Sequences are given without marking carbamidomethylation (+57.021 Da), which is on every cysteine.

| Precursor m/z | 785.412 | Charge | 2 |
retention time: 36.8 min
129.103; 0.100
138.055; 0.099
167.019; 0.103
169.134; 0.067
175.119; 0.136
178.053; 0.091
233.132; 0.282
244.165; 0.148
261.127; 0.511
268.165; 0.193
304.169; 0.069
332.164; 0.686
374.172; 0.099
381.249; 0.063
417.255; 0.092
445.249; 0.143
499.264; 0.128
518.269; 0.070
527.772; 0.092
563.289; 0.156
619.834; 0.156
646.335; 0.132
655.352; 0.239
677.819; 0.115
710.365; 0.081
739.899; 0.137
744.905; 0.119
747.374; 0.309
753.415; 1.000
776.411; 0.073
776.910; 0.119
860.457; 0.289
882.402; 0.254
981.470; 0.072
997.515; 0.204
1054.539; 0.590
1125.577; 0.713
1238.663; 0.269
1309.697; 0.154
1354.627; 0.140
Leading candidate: M(ox)LAIAGHLTQQNTR
Probability: 99%
Chemical formula: C65H112N22O21S
Intensity explained: 80%
Cleavages seen: 9 of 13
Precursor neutral mass: 1568.809 Da
Stretches of unproven order: M1-L2, T9-Q10, Q11-T13
Interpreted peaks: y1+ at 175.119, y4+ at 518.269, y6+ at 747.374, y7+ at 860.457, y8+ at 997.515, y8++ at 499.264, y9+ at 1054.539, y9++ at 527.772, y10+ at 1125.577, y10++ at 563.289, y11+ at 1238.663, y11++ at 619.834, y12+ at 1309.697, y12++ at 655.352, b2+ at 261.127, b3+ at 332.164, b4+ at 445.249, b7+ at 710.365, b3-CH4SO+ at 268.165, b4-CH4SO+ at 381.249, a2+ at 233.132, a3+ at 304.169, a4+ at 417.255, parent-CH4SO++ at 753.415, parent-H2O++ at 776.411, parent-H2O++ isotope at 776.910

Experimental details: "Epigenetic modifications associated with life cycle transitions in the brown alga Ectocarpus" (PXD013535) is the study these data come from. The origin of the sample is Ectocarpus siliculosus. Recorded for this sample: strain: Ec32; material: histones from isolated nuclei; extract: acid-extracted histones, SDS-PAGE gel band, protease digest. The digestion used trypsin. How were the spectra acquired? On Q Exactive HF-X, using HCD.